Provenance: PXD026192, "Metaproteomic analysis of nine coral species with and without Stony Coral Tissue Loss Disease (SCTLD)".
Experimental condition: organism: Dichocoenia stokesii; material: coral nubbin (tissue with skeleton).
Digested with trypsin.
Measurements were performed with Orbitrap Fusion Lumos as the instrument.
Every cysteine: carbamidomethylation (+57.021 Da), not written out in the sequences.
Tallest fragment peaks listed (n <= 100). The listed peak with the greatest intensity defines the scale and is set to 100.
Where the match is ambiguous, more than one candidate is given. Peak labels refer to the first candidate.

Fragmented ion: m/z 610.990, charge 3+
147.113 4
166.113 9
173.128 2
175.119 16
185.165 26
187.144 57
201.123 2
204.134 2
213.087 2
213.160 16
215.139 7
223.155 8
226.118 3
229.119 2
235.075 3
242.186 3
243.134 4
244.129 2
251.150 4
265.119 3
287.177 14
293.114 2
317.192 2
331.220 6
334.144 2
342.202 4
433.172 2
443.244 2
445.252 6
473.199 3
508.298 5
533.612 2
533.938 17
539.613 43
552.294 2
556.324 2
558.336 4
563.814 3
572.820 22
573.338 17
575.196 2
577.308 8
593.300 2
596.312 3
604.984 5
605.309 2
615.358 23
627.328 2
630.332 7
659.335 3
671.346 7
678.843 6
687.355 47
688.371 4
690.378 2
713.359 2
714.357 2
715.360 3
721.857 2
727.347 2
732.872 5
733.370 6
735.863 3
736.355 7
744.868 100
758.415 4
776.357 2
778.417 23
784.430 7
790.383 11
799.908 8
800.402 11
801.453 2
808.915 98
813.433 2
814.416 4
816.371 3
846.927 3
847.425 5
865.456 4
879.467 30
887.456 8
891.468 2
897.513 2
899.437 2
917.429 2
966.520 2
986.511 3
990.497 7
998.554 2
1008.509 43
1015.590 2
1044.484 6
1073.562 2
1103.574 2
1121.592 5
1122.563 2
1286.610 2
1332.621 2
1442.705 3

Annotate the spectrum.
y1 +R = 175.119, y2 +R = 331.220, y2++ = 166.113, y4++ +LE = 287.177, y5 +D = 688.371, y6 +L = 801.453, y8 +TI = 1015.590, y8++ = 508.298, y10++ +ED = 630.332, y11++ +N = 687.355, y12++ +D = 744.868, y13++ +K = 808.915, y13+++ = 539.613, y14++ +L = 865.456, y14+++ = 577.308, b2 +TL = 215.139, b7 = 816.371, b8 +T = 917.429, y4-NH3 = 556.324, y5-NH3 = 671.346, y6-NH3 = 784.430, y7-NH3 = 897.513, y8-NH3 = 998.554, y11-NH3++ = 678.843, y12-H2O++ = 735.863, y12-NH3++ = 736.355, y13-H2O++ = 799.908, y13-NH3++ = 800.402, a2 = 187.144, parent-H2O+++ = 604.984, parent-NH3+++ = 605.309, internal LD-CO = 201.123, internal LD = 229.119, internal LK = 242.186, internal LE = 243.134, internal KD = 244.129, internal ILD = 342.202

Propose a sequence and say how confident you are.
TLKDNEDTILDLERR
Confidence in the match: 0.98
Runners-up: none in contention